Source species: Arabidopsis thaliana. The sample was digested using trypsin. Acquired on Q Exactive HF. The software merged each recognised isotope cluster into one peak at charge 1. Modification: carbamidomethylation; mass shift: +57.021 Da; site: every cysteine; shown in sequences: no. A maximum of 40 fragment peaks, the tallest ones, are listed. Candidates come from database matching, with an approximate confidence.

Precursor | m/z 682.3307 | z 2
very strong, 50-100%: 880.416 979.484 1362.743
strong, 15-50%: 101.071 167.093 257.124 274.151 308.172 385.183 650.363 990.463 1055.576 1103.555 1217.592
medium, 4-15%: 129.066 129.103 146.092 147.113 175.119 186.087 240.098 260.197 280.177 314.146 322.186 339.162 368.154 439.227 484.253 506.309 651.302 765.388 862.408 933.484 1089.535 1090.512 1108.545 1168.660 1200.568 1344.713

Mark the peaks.
175.119 y(1)+ +R, 322.186 y(2)+ +F, 506.309 y(4)+ +AL, 650.363 y(6)+ +GS, 765.388 y(7)+ +D, 880.416 y(8)+ +S[Formyl], 979.484 y(9)+ +V, 129.066 b(2)+ +AG, 257.124 b(3)+ +Q, 385.183 b(4)+ +Q, 484.253 b(5)+ +V, 862.408 y(8)-H2O+, 1089.535 y(10)-H2O+, 1090.512 y(10)-NH3+, 1217.592 y(11)-H2O+, 240.098 b(3)-NH3+, 368.154 b(4)-NH3+, 101.071 a(2)+, 186.087 int GQ, 314.146 int GQQ

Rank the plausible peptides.
AGQQVS[Formyl]DGSALFR - 0.90

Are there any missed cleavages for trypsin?
Missed cleavages: none.

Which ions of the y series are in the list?
y1, y2, y4, y6, y7, y8 and y9.

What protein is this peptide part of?
Methylcrotonoyl-CoA carboxylase subunit alpha, mitochondrial (MCCA, Q42523), residues 719 to 731; number of other genes with the same peptide: 2.

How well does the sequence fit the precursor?
The m/z calculates to 682.3337, so the error is -4.4 ppm.